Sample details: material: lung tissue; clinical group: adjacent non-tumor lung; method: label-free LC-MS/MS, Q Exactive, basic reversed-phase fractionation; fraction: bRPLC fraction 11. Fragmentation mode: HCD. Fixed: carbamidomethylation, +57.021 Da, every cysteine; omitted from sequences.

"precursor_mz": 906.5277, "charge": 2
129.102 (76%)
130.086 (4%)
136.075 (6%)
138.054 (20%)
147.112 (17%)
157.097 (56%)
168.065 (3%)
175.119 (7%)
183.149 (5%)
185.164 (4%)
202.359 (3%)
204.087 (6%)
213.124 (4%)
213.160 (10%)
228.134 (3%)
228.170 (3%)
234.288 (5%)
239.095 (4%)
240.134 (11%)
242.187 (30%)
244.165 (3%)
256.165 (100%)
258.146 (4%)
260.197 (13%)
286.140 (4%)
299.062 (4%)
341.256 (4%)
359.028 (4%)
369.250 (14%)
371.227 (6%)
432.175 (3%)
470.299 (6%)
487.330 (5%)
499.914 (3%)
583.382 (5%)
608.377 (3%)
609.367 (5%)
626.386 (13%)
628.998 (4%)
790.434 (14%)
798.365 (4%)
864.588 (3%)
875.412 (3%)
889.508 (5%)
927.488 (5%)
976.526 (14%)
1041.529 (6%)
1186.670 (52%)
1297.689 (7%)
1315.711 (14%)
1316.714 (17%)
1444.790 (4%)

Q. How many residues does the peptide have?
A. Length: 16 residues.

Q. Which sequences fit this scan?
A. [Carbamyl]-IVLKEPISVSSEQVLK, 99%

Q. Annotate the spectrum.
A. a1 129.102; y1-NH3 130.086; y1 147.112; b1 157.097; VL-CO internal 185.164; VL internal 213.160; QV internal 228.134; a2 228.170; KE-H2O internal 240.134; y2-H2O 242.187; b2 256.165; KE internal 258.146; y2 260.197; a3 341.256; b3 369.250; LKE internal 371.227; SSEQ internal 432.175; y4-NH3 470.299; y4 487.330; b5-H2O 608.377; b5-NH3 609.367; b5 626.386; y7 790.434; y8 889.508; y9 976.526; y11 1186.670; y12-H2O 1297.689; y12 1315.711; y12 isotope 1316.714

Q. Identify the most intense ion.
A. The identity of the m/z 256.165 peak is b2: the first 2 residues (IV), charge 1+.

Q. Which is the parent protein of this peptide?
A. Carbonic anhydrase 2 (CA2, P00918), residues 209 to 224.